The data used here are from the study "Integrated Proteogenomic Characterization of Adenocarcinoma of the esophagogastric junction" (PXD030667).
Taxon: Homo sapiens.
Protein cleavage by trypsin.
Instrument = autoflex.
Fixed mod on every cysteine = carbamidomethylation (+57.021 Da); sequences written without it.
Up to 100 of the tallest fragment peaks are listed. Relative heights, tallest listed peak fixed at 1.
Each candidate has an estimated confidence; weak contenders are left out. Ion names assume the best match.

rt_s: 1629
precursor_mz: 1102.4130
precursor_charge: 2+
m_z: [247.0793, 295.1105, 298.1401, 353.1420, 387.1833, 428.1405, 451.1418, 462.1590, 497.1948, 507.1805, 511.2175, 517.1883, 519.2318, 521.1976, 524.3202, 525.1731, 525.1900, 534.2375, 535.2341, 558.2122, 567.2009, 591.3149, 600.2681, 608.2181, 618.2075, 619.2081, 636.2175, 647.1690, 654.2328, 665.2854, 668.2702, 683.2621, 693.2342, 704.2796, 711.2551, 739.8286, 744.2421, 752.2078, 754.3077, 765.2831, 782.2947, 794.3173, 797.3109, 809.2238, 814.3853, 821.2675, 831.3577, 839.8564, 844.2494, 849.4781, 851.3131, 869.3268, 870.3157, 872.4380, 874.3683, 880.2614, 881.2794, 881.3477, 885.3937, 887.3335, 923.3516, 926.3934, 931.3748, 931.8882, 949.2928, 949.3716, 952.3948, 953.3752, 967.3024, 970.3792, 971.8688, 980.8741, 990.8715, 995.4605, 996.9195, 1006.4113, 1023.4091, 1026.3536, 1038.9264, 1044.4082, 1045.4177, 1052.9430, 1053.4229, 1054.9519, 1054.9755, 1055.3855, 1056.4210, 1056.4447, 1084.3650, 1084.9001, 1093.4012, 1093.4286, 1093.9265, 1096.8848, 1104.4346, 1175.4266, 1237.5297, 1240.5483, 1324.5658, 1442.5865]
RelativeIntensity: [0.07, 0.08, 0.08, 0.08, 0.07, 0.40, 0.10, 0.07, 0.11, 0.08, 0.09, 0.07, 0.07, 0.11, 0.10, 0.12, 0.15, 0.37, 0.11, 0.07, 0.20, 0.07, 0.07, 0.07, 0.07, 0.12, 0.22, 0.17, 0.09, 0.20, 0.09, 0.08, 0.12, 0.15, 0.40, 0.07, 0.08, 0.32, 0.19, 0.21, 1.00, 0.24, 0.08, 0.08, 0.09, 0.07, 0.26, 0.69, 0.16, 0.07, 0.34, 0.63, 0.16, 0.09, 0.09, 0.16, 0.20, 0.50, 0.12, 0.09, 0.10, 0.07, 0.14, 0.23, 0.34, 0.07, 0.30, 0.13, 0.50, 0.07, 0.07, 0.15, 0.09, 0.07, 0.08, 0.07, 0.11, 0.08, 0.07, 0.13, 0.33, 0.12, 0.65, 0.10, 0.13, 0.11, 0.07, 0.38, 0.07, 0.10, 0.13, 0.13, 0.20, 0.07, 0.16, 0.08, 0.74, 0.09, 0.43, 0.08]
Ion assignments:
534.2375  y_4
665.2854  y_5
794.3173  y_6
881.3477  y_7
952.3948  y_8
1053.4229  y_9
1237.5297  y_11
1324.5658  y_12
839.8564  y_16 2+
923.3516  y_17 2+
752.2078  b_7
809.2238  b_8
880.2614  b_9
967.3024  b_10
387.1833  y_3-H2O
831.3577  y_16-NH3 2+
874.3683  y_17-H3PO4 2+
931.3748  y_19-H3PO4 2+
971.8688  y_19-NH3 2+
428.1405  b_5-H3PO4
525.1900  b_6-H3PO4
654.2328  b_7-H3PO4
711.2551  b_8-H3PO4
782.2947  b_9-H3PO4
869.3268  b_10-H3PO4
949.2928  b_10-H2O
1093.4012  parent-H2O 2+
Best match: DEGGS[+79.9663]PEGASPSTASEMEEEK
Certainty: near certain
Other candidates: none
Mods: phosphorylation on S5
Elemental formula: C83H131N22O44PS
Calculated monoisotopic mass: 2202.8148 Da
Explained intensity: 51%
Bonds covered: 12 of 20
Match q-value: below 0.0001
Protein match: Patatin-like phospholipase domain-containing protein 6 (PNPLA6, Q8IY17)
Location: 1335-1355